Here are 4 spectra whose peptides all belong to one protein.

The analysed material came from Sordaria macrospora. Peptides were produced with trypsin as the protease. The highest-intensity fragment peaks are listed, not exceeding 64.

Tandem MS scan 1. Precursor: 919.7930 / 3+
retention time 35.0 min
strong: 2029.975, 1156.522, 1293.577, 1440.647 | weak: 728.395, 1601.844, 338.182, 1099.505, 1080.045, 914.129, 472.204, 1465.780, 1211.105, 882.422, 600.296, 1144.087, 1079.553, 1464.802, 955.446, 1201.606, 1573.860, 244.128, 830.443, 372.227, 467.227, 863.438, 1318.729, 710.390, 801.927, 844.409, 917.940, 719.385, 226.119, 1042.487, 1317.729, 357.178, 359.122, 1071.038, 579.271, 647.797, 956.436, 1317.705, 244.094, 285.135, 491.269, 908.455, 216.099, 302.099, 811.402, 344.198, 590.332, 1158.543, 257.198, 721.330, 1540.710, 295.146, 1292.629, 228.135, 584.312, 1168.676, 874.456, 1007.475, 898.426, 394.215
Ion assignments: 338.182 (y2 +YR) | 467.227 (y3 +E) | 811.402 (y6 +SKE) | 898.426 (y7 +S) | 955.446 (y8 +G) | 1042.487 (y9 +S) | 1099.505 (y10 +G) | 1156.522 (y11 +G) | 1293.577 (y12 +H) | 1440.647 (y13 +F) | 2029.975 (y18) | 1079.553 (y19 2+ +K) | 228.135 (b3 +LGG) | 357.178 (b4 +E) | 472.204 (b5 +D) | 600.296 (b6 +K) | 728.395 (b7 +K) | 1317.729 (b12) | 1464.802 (b13 +F) | 1601.844 (b14 +H) | 1071.038 (y19-NH3 2+) | 710.390 (b7-H2O) | 1201.606 (b11-NH3) | 1573.860 (a14) | 914.129 (precursor-NH3 3+) | 244.094 (internal GGE) | 244.128 (internal DK) | 257.198 (internal KK) | 285.135 (internal FH) | 295.146 (internal FF) | 302.099 (internal GED) | 344.198 (internal PVF) | 359.122 (internal GGED) | 372.227 (internal DKK) | 394.215 (internal VFF) | 491.269 (internal PVFF) | 590.332 (internal PVFFV) | 1080.045 (y19 2+ M+1) | 1318.729 (b12 M+1)
Best candidate: LGGEDKKPVFFVFHGGSGSSKEEYR - confident, 99%

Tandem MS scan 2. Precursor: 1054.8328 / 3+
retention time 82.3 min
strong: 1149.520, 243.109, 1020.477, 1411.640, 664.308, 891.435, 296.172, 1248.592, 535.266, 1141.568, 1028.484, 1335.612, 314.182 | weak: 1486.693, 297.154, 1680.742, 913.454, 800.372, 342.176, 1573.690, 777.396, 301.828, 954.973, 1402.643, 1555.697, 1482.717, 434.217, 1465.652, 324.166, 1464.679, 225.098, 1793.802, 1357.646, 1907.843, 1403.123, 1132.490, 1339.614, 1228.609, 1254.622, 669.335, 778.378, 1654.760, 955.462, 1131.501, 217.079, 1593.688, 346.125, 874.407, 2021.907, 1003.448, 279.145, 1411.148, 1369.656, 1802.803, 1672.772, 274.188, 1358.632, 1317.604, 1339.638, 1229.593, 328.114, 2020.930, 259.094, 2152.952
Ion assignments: 274.188 (y2 +VR) | 434.217 (y3 +C[Carbamidomethyl]) | 535.266 (y4 +T) | 664.308 (y5 +E) | 777.396 (y6 +I) | 891.435 (y7 +N) | 1020.477 (y8 +E) | 1149.520 (y9 +E) | 1248.592 (y10 +V) | 1335.612 (y11 +S) | 1464.679 (y12 +E) | 1593.688 (y13 +E) | 1680.742 (y14 +S) | 1793.802 (y15 +L) | 2021.907 (y17 +ID) | 2152.952 (y18 +M) | 1411.148 (y24 2+) | 243.109 (b3 +ANG) | 342.176 (b4 +V) | 1141.568 (b11) | 1254.622 (b12 +I) | 1369.656 (b13 +D) | 1482.717 (b14 +L) | 874.407 (y7-NH3) | 1003.448 (y8-NH3) | 1131.501 (y9-H2O) | 1132.490 (y9-NH3) | 1317.604 (y11-H2O) | 1402.643 (y24-NH3 2+) | 225.098 (b3-H2O) | 324.166 (b4-H2O) | 314.182 (a4) | 259.094 (internal EE) | 328.114 (internal SEE-H2O) | 346.125 (internal SEE) | 669.335 (internal PLFSSH)
Best candidate: ANGVPLFSSHMIDLSEESVEENIETC[Carbamidomethyl]VR - confident, 99%

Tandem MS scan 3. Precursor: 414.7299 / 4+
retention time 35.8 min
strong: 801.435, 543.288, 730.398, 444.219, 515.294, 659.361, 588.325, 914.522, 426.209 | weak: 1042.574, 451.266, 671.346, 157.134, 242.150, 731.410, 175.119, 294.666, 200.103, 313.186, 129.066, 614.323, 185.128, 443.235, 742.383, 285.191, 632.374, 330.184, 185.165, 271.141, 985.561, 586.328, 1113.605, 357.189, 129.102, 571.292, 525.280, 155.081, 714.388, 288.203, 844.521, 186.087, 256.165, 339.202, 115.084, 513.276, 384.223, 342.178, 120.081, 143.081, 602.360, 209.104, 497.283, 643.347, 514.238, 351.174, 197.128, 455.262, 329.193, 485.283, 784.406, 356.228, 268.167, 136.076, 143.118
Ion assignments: 175.119 (y1 +R) | 288.203 (y2 +I) | 451.266 (y3 +Y) | 588.325 (y4 +H) | 294.666 (y4 2+) | 659.361 (y5 +A) | 330.184 (y5 2+) | 730.398 (y6 +A) | 801.435 (y7 +A) | 914.522 (y8 +I) | 985.561 (y9 +A) | 329.193 (y9 3+) | 1042.574 (y10 +G) | 1113.605 (y11 +A) | 357.189 (b3 +REA) | 444.219 (b4 +S) | 543.288 (b5 +V) | 614.323 (b6 +A) | 671.346 (b7 +G) | 742.383 (b8 +A) | 571.292 (y4-NH3) | 784.406 (y7-NH3) | 513.276 (y10-NH3 2+) | 426.209 (b4-H2O) | 525.280 (b5-H2O) | 515.294 (a5) | 586.328 (a6) | 714.388 (a8) | 129.066 (internal AG) | 143.081 (internal AA) | 157.134 (internal AI-CO) | 185.128 (internal AI) | 200.103 (internal AGA) | 209.104 (internal AH) | 242.150 (internal GAI) | 256.165 (internal AIA) | 313.186 (internal AGAI) | 351.174 (internal AAAH) | 136.076 (imm(Y))
Best candidate: REASVAGAIAAAHYIR - confident, 99%

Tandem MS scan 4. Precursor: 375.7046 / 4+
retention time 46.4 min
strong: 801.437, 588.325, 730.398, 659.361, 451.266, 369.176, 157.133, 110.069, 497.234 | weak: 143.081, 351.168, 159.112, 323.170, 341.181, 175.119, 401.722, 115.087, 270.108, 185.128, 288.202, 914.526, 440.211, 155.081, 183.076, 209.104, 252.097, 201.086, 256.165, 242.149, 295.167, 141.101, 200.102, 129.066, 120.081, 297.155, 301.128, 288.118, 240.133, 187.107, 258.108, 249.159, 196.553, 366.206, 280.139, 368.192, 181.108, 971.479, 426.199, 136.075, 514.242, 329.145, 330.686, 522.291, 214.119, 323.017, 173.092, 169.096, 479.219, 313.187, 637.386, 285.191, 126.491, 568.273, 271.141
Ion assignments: 175.119 (y1 +R) | 288.202 (y2 +I) | 451.266 (y3 +Y) | 588.325 (y4 +H) | 659.361 (y5 +A) | 730.398 (y6 +A) | 801.437 (y7 +A) | 914.526 (y8 +I) | 201.086 (b2 +EA) | 288.118 (b3 +S) | 183.076 (b2-H2O) | 270.108 (b3-H2O) | 369.176 (b4-H2O) | 440.211 (b5-H2O) | 497.234 (b6-H2O) | 568.273 (b7-H2O) | 173.092 (a2) | 115.087 (internal AA-CO) | 129.066 (internal AG) | 143.081 (internal AA) | 157.133 (internal AI-CO) | 159.112 (internal SV-CO) | 169.096 (internal SV-H2O) | 181.108 (internal AH-CO) | 185.128 (internal AI) | 187.107 (internal SV) | 200.102 (internal AGA) | 209.104 (internal AH) | 214.119 (internal AAA) | 242.149 (internal GAI) | 256.165 (internal AIA) | 280.139 (internal AAH) | 301.128 (internal HY) | 313.187 (internal AGAI) | 110.069 (imm(H)) | 136.075 (imm(Y))
Best candidate: EASVAGAIAAAHYIR - confident, 99%

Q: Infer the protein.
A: Fructose-bisphosphate aldolase (SMACR_08213, A0A8S8ZDL3).

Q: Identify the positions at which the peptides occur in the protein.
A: REASVAGAIAAAHYIR (82-97), EASVAGAIAAAHYIR (83-97), ANGVPLFSSHMIDLSEESVEENIETCVR (135-162), LGGEDKKPVFFVFHGGSGSSKEEYR (255-279).

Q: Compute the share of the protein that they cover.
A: 19% of the sequence (69 out of 362 residues).